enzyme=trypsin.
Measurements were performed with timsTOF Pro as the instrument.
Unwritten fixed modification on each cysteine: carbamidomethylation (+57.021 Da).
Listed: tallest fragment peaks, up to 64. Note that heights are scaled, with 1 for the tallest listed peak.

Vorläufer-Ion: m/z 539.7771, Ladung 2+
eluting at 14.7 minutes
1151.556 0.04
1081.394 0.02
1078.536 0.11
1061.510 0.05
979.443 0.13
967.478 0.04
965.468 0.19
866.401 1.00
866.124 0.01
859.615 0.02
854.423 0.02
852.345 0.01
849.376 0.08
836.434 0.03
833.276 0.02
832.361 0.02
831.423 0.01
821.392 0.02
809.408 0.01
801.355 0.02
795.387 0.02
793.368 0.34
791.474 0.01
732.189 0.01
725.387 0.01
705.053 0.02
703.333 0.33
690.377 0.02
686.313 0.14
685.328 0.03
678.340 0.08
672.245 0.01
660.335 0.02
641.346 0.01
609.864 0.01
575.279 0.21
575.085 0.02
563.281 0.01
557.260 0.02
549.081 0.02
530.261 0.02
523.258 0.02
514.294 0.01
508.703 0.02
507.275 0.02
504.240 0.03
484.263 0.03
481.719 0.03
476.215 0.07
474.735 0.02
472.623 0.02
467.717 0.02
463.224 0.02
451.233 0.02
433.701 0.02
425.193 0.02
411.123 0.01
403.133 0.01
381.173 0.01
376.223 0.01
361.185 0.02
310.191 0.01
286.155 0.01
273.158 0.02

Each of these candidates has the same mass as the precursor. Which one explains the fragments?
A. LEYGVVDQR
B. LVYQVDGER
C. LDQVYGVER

Final answer: B, LVYQVDGER. How many b and y ions does each candidate match? 3 for A, 8 for B and 1 for C.

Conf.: very strong, 99%
Interpreted peaks:
y2-H2O 286.155
y3 361.185
b3 376.223
y7-NH3^2+ 425.193
y7^2+ 433.701
y4 476.215
y5-H2O 557.260
y5 575.279
y6-H2O 685.328
y6-NH3 686.313
y6 703.333
y7-NH3 849.376
y7 866.401
y8 965.468